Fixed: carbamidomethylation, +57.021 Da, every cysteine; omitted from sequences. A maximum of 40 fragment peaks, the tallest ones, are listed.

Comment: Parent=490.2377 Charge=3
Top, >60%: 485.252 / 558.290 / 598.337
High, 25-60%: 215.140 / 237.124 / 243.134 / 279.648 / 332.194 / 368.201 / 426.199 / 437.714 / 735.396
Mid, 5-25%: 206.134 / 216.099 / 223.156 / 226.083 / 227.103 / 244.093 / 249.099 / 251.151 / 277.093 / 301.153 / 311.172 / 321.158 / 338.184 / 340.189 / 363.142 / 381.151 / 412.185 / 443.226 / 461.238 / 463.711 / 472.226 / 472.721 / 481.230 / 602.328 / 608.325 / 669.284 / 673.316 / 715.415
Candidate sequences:
- IEPVNDQDPEGQK (99%)
Modified residues: none
Formula: C61H97N17O25
Calculated mass: 1467.6842 Da
Backbone bonds with an ion: 6 of 12
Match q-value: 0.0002
Source protein: Phenoloxidase-activating factor 2 (LOC113510063, A0A6J1W8N1)
Organism: Galleria mellonella
Ions assigned:
215.140 a2
243.134 b2
279.648 y5^2+
311.172 int PVN
332.194 y3
340.189 b3
412.185 int PEGQ
426.199 int PVND
443.226 y4-H2O
461.238 y4
558.290 y5
669.284 int PVNDQD
673.316 y6

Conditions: Origin (species): Galleria mellonella. Conditions of this sample: material: saliva; time: larva; medium: beeswax. The digest was prepared with trypsin. The instrument was Q Exactive HF.